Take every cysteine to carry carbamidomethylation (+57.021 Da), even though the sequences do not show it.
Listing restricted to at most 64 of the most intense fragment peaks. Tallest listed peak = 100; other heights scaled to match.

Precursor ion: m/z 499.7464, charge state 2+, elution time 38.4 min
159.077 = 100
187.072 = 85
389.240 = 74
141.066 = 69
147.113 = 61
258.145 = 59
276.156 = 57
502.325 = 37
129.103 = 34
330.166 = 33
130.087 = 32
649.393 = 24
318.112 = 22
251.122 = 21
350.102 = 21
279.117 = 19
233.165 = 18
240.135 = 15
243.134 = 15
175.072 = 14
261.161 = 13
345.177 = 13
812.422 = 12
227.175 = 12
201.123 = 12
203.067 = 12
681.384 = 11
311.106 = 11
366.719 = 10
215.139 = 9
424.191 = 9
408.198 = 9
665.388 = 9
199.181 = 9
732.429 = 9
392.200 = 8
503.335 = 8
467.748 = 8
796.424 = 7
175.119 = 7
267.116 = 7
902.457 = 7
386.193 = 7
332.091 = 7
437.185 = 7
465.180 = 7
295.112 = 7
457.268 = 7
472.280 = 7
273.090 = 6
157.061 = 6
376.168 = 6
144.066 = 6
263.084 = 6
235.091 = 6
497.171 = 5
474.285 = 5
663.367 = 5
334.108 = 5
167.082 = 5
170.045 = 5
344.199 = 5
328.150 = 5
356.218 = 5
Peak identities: 147.11 y1; 276.16 y2; 389.24 y3; 502.33 y4; 649.39 y5; 812.42 y6; 187.07 b2; 350.10 b3; 497.17 b4; 129.10 y1-H2O; 130.09 y1-NH3; 258.15 y2-H2O; 332.09 b3-H2O; 159.08 a2; 199.18 int(IL-CO); 215.14 int(LE-CO); 227.18 int(IL); 233.17 int(FI-CO); 243.13 int(LE); 261.16 int(FI); 311.11 int(M[Dioxidation]F); 356.22 int(ILE); 424.19 int(M[Dioxidation]FI)
Best candidate: GEM[Dioxidation]FILEK
Probability correct: 90%
Modifications: dioxidation on M3
Cleavages seen: 6 of 7
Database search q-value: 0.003
From protein: Beta-crystallin B1 (CRYBB1, P53674)
Precursor neutral mass: 997.478 Da

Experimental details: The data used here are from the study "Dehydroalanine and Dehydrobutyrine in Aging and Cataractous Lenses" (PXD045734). The sample is from Homo sapiens. Recorded for this sample: material: lens fiber cells; extract: urea-insoluble fraction. Protease for the digest: trypsin. MS/MS on Q Exactive, fragmentation by HCD.